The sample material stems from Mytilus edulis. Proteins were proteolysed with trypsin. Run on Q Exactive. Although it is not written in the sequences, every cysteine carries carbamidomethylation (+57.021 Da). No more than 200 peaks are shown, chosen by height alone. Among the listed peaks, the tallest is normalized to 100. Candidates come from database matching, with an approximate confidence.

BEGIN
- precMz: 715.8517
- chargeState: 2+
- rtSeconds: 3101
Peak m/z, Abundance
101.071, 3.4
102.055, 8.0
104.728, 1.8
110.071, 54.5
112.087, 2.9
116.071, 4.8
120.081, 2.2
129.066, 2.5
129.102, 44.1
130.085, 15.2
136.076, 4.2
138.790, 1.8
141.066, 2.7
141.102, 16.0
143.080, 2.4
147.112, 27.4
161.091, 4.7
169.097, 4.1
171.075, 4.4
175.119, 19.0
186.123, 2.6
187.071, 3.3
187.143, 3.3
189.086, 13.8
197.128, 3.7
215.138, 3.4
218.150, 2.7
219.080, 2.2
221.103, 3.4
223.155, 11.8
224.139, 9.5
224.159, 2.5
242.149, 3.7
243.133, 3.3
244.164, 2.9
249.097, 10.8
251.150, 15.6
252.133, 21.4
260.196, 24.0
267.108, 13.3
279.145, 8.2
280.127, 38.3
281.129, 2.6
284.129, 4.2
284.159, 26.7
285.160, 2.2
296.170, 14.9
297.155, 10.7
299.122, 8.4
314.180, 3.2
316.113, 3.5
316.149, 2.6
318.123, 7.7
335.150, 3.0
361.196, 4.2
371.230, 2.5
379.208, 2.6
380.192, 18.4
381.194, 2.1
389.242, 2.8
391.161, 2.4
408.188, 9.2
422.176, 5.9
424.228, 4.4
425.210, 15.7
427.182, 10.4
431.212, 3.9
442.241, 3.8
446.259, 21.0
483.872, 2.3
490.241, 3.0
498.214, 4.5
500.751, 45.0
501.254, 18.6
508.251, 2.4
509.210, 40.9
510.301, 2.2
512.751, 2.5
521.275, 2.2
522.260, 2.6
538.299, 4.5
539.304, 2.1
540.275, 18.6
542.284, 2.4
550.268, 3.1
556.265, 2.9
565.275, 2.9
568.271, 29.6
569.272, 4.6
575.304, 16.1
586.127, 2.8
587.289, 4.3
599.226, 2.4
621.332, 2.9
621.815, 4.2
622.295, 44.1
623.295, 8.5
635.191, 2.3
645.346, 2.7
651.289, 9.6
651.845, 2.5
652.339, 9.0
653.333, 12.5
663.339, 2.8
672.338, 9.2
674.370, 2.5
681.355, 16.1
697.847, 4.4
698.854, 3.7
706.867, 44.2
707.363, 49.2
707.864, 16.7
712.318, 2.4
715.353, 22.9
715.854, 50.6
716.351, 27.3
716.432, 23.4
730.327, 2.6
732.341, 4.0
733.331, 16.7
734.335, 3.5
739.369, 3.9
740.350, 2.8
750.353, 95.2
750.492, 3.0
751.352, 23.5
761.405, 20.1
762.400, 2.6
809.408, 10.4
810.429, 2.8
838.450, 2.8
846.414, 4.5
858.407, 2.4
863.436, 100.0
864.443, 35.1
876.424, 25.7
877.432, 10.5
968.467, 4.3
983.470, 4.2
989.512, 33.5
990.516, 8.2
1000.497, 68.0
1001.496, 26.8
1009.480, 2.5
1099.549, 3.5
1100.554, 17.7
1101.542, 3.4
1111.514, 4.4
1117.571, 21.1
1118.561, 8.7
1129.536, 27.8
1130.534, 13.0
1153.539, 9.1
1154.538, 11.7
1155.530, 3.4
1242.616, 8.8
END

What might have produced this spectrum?
STLEHLQISSCR, 90%

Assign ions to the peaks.
y_1 175.12 | y_2 335.15 | y_3 422.18 | y_4 509.21 | y_5 622.30 | y_6 750.35 | y_7 863.44 | y_8 1000.50 | y_8 2+ 500.75 | y_9 1129.54 | y_9 2+ 565.28 | y_10 1242.62 | y_10 2+ 621.82 | y_11 2+ 672.34 | b_2 189.09 | b_4 431.21 | b_5 568.27 | b_6 681.36 | b_7 809.41 | y_2-NH3 318.12 | y_6-H2O 732.34 | y_6-NH3 733.33 | y_7-NH3 846.41 | y_8-NH3 983.47 | y_9-H2O 1111.51 | y_9-H2O 2+ 556.27 | b_2-H2O 171.08 | b_3-H2O 284.16 | b_6-H2O 663.34 | b_10-NH3 2+ 540.28 | a_2 161.09 | precursor 2+ 715.85 | TL-CO internal 187.14 | TL-H2O internal 197.13 | TL internal 215.14 | HL-CO internal 223.16 | LQ internal 242.15 | LE internal 243.13 | EH-H2O internal 249.10 | HL internal 251.15 | EH internal 267.11 | HLQ internal 379.21 | LEH internal 380.19 | EHLQ internal 508.25 | immonium Q 101.07 | immonium E 102.06 | immonium H 110.07 | immonium R-NH3 112.09 | HL-CO internal M+1 224.16 | b_3-H2O M+1 285.16 | LEH internal M+1 381.19 | y_8 2+ M+1 501.25 | b_5 M+1 569.27 | y_5 M+1 623.30 | precursor 2+ M+1 716.35 | y_6-NH3 M+1 734.34 | y_6 M+1 751.35 | y_7 M+1 864.44 | y_8 M+1 1001.50 | y_9 M+1 1130.53

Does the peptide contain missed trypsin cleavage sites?
None were missed.

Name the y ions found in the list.
y1, y2, y3, y4, y5, y6, y7, y8, y9, y10 and y11.